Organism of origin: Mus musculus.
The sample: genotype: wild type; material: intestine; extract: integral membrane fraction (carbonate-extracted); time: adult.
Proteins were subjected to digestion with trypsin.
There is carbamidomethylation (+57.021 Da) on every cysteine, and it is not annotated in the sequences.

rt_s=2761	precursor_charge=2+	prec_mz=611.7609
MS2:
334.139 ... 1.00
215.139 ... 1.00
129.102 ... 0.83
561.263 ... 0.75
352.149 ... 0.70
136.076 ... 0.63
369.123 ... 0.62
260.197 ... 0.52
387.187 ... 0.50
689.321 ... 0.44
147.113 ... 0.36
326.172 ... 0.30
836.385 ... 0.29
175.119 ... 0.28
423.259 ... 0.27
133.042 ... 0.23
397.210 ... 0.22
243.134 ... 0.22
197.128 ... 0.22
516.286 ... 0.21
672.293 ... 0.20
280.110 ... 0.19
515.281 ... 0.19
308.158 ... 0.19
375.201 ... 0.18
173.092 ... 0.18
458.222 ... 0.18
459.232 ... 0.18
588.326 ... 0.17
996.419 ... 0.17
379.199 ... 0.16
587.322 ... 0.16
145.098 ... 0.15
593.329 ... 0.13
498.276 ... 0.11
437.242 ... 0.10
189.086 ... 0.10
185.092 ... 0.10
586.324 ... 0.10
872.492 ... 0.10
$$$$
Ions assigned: y1+ at 175.12; y3+ at 375.20; y5+ at 561.26; y6+ at 689.32; y7+ at 836.39; y8+ at 996.42; y6-NH3+ at 672.29; b3-H2O+ at 369.12; imm. C(cam) at 133.04
Putative IDs: {"EPCFQGEAER": "almost certain, 99%"}
Chemical formula: C50H75N15O19S
Calculated monoisotopic mass: 1221.5084 Da
Error: -1.0 ppm
Explained intensity: 25%
Bond coverage: 6 of 9
Protein match: CMP-N-acetylneuraminate-beta-galactosamide-alpha-2,3-sialyltransferase 4 (St3gal4, Q91Y74)